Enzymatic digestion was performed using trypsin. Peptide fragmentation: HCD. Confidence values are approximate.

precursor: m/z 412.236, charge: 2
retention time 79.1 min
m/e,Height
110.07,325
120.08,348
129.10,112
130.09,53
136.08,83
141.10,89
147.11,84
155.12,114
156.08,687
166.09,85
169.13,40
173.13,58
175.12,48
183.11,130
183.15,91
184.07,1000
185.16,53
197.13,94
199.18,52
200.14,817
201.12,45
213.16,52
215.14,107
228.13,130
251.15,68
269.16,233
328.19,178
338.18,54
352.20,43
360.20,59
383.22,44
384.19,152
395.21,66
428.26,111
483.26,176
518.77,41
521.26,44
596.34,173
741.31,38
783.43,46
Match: NILVDLH
How sure: 0.99
Alternatives: none found
Share of listed intensity explained: 49% | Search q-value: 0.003 | Measured neutral mass: 822.457 Da | Cleavage: one end was not made by the enzyme
Peaks accounted for: y1 at 156.08, y2 at 269.16, y3 at 384.19, y4 at 483.26, y5 at 596.34, b2 at 228.13, y2-H2O at 251.15, a2 at 200.14, internal LV-CO at 185.16, internal LV at 213.16, internal LVD at 328.19, immonium H at 110.07